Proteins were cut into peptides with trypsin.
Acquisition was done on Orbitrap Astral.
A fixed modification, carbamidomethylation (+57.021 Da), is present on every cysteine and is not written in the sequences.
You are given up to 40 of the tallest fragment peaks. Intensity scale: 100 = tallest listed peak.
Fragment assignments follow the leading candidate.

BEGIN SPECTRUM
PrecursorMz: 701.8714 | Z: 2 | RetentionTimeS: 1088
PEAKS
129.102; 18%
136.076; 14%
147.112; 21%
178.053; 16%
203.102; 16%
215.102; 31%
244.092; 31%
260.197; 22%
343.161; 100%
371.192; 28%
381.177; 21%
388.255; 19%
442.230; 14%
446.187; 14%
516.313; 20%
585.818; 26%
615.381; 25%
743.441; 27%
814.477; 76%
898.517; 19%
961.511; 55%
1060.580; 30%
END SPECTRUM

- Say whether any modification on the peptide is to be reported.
  Yes - oxidation on M5.

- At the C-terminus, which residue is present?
  The residue is lysine (K).

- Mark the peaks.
  129.102: y1-H2O | 147.112: y1 | 215.102: b2 | 244.092: int(DQ) | 260.197: y2 | 343.161: b3 | 388.255: y3 | 442.230: b4 | 516.313: y4 | 615.381: y5 | 743.441: y6 | 814.477: y7 | 961.511: y8 | 1060.580: y9

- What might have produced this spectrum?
  1. VDQVM(ox)AQVQQLK (confidence 99%)

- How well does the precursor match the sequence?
  The m/z should be 701.8716 in theory, so the error is -0.3 ppm.

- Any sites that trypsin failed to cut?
  There are none.

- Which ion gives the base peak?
  The peak at m/z 343.161 is assigned to b3, which represents the first 3 residues (VDQ), charge 1+.